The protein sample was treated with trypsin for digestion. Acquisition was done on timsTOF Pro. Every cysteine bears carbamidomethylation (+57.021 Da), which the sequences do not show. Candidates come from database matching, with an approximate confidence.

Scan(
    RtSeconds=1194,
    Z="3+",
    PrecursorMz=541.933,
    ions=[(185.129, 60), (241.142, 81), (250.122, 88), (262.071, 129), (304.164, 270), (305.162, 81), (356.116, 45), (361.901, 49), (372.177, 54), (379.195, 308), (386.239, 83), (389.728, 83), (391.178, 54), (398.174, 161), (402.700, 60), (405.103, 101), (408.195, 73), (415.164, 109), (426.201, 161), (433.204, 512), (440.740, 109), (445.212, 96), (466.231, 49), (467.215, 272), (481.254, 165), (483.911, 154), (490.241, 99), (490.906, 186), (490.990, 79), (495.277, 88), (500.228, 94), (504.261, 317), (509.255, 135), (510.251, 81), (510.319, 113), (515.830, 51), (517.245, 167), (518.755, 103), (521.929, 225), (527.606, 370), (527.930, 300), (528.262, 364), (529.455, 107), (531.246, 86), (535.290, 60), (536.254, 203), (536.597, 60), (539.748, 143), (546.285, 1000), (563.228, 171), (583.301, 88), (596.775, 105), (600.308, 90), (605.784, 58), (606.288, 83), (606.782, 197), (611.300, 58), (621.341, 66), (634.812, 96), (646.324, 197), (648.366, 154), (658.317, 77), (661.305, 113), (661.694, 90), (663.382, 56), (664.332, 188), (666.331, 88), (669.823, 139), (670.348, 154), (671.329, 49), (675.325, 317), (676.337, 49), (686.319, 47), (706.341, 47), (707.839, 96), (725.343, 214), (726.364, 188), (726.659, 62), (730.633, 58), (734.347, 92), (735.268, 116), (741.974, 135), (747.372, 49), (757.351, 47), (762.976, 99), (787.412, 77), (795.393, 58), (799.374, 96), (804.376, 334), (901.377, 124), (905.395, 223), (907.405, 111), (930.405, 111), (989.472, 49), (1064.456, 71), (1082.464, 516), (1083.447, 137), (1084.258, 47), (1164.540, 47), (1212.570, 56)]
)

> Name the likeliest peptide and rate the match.
(carb)-IEKKYDEELEER
Confidence in the match: high, 85%

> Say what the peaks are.
304.164 = y2; 433.204 = y3; 546.285 = y4; 675.325 = y5; 804.376 = y6; 1082.464 = y8; 605.784 = y9++; 669.823 = y10++; 734.347 = y11++; 539.748 = b8++; 725.343 = b11++; 901.377 = y7-H2O; 1064.456 = y8-H2O; 596.775 = y9-H2O++; 661.305 = y10-NH3++; 466.231 = b7-H2O++; 531.246 = b8-NH3++; 386.239 = a3; 536.254 = parent-NH3+++; 372.177 = int EEL; 535.290 = int KKYD; 606.288 = y9++ 13C

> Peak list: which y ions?
y2, y3, y4, y5, y6, y8, y9, y10 and y11.

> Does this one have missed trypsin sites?
Uncut after K3 and K4; total 2.

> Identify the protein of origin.
Transgelin (TAGLN, A0AC11AVZ6), residues 18 to 29; it is shared, with other genes numbering 1.